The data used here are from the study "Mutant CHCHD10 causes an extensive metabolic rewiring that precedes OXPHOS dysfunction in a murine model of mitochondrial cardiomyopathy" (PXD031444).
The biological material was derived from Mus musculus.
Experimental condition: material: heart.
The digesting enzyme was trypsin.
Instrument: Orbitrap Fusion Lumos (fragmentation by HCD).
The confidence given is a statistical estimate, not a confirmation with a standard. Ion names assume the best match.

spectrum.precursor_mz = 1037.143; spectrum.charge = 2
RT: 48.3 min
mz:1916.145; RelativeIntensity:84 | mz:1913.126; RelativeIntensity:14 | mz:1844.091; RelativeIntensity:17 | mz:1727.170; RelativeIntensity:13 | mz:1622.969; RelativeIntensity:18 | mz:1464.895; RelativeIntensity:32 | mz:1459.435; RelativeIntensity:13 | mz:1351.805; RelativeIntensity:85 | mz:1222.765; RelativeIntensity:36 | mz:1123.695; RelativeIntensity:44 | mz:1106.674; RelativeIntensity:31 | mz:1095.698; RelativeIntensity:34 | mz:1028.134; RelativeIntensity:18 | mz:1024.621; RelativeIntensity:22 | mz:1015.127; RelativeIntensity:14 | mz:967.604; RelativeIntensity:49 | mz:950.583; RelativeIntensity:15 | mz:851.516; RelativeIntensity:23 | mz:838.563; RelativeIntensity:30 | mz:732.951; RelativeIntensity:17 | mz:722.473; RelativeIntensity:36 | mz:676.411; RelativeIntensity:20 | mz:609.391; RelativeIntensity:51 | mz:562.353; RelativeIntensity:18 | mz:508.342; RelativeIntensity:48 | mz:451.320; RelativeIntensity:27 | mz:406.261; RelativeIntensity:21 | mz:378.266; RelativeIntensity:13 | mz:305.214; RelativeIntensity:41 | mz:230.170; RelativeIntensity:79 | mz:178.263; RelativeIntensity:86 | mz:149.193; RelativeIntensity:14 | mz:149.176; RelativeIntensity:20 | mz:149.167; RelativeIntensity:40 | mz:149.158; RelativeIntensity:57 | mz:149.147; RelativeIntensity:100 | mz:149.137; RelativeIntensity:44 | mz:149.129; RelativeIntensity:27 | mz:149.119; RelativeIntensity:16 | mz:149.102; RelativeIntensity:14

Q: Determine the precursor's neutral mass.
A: Multiplying (m/z − 1.00728) by 2 gives a neutral mass of 2072.271 Da.

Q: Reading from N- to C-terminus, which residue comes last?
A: It is lysine (K).

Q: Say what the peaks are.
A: 451.320 -> y1, 508.342 -> y2, 609.391 -> y3, 722.473 -> y4, 851.516 -> y5, 950.583 -> y6, 1106.674 -> y8, 406.261 -> b1, 838.563 -> b2, 967.604 -> b3, 1024.621 -> b4, 1123.695 -> b5, 562.353 -> b5²⁺, 1222.765 -> b6, 1351.805 -> b7, 676.411 -> b7²⁺, 1464.895 -> b8, 732.951 -> b8²⁺, 1622.969 -> b10, 378.266 -> a1, 1095.698 -> a5, 1028.134 -> parent-H2O²⁺, 305.214 -> tag ion

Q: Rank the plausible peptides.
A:
#1 (+304.21)-TK(+304.21)EGVVEITGK(+304.21) | 99%

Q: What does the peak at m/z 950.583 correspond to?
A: m/z 950.583 is y6: the last 6 residues (VEITGK), charge 1+.

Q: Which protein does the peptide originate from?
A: Heat shock protein beta-1 (Hspb1, P14602), residues 117 to 127.

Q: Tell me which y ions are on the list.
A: y1, y2, y3, y4, y5, y6 and y8.

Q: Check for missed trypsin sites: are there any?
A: 1, located after K2.